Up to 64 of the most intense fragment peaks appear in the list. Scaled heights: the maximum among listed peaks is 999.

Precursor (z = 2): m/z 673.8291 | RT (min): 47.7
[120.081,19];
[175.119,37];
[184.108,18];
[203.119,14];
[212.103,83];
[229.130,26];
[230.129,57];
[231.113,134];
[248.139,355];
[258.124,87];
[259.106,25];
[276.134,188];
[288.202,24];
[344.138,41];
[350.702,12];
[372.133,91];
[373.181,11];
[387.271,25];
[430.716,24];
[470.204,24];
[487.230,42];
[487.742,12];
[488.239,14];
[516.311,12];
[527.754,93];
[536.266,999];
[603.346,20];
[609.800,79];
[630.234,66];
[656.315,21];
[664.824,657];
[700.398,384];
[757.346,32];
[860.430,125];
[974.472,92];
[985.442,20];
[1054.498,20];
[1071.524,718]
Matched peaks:
m/z 175.119: y1+
m/z 288.202: y2+
m/z 387.271: y3+
m/z 516.311: y4+
m/z 603.346: y5+
m/z 700.398: y6+
m/z 350.702: y6++
m/z 860.430: y7+
m/z 430.716: y7++
m/z 974.472: y8+
m/z 487.742: y8++
m/z 1071.524: y9+
m/z 536.266: y9++
m/z 609.800: y10++
m/z 276.134: b2+
m/z 487.230: b4+
m/z 1054.498: y9-NH3+
m/z 527.754: y9-NH3++
m/z 258.124: b2-H2O+
m/z 259.106: b2-NH3+
m/z 470.204: b4-NH3+
m/z 630.234: b5-NH3+
m/z 248.139: a2+
m/z 664.824: p-H2O++
m/z 184.108: int PN-CO
m/z 212.103: int PN
m/z 372.133: int PNC(+57.02)
m/z 120.081: imm F
m/z 488.239: y8++ M+1
Top candidate: QFPNC(+57.02)PSEVIR (0.99)
Modified residues: carbamidomethylation on C5 | Calculated mass: 1345.6449 Da | Error: -0.9 ppm | Backbone bonds with an ion: 10 of 10 | Protein's organism: Schizosaccharomyces pombe | Stretches of unproven order: none

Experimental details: This one is from Schizosaccharomyces pombe. Experimental condition: strain: h- cwf28-TAP::KanMX4; genotype: Cwf28 C-terminally TAP-tagged; material: tandem affinity purification eluate from cells; treatment: bait: Cwf28-TAP; medium: YE + 5S, 32 °C; extract: tandem affinity purification, tryptic digest. The digestion used trypsin. These are HCD spectra acquired on LTQ Orbitrap Elite.